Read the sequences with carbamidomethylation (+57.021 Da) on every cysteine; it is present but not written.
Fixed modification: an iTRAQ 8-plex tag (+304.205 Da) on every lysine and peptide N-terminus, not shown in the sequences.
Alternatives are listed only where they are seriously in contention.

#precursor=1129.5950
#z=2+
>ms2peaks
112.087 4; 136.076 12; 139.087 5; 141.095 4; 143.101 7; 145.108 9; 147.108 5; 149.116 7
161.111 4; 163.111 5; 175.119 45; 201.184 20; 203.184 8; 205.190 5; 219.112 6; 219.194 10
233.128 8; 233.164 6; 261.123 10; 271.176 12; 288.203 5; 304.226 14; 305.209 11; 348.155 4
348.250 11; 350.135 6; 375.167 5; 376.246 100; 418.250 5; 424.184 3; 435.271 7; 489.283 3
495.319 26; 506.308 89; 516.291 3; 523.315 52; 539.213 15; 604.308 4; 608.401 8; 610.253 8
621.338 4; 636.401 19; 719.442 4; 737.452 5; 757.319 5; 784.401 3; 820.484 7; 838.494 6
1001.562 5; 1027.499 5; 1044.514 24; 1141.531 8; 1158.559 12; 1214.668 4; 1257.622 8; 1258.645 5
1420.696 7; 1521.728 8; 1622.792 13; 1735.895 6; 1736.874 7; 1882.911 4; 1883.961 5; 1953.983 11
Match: AFITTYVNPYYDAFIR
Probability correct: 0.99
Not ruled out: none in contention
Formula: C102[13C]7H156N23[15N]O28
Calculated monoisotopic mass: 2257.1726 Da
Error: +1.3 ppm
Intensity explained: 81%
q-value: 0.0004
Protein match: leucine--tRNA ligase (PTTT1_LOCUS47273, A0A8J9XBW5)
Residues: 112-127
Species: Phaeodactylum tricornutum
Neutral mass: 2257.175 Da
Fragment annotation: {"imm R-NH3": 112.087, "imm Y": 136.076, "y1": 175.119, "int. AF": 219.112, "int. PY-CO": 233.128, "int. PY": 261.123, "y2-NH3": 271.176, "y2": 288.203, "a1": 348.250, "int. YDA": 350.135, "int. NPY": 375.167, "b1": 376.246, "y3-NH3": 418.250, "int. PYY": 424.184, "y3": 435.271, "y4-NH3": 489.283, "a2": 495.319, "y4": 506.308, "b2": 523.315, "int. PYYD": 539.213, "y5-NH3": 604.308, "a3": 608.401, "int. PYYDA": 610.253, "y5": 621.338, "b3": 636.401, "b4-H2O": 719.442, "b4": 737.452, "int. PYYDAF": 757.319, "y6": 784.401, "b5-H2O": 820.484, "b5": 838.494, "b6": 1001.562, "y8-NH3": 1027.499, "y8": 1044.514, "y9-NH3": 1141.531, "y9": 1158.559, "b8": 1214.668, "y10": 1257.622, "y11": 1420.696, "y12": 1521.728, "y13": 1622.792, "y14": 1735.895, "y15": 1882.911, "b14-NH3": 1953.983}

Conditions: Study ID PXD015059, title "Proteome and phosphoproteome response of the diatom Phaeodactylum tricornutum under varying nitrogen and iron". In terms of species, the sample is from Phaeodactylum tricornutum. Sample details: material: cells. Digestion: trypsin. Measurements were performed with LTQ Orbitrap Velos as the instrument.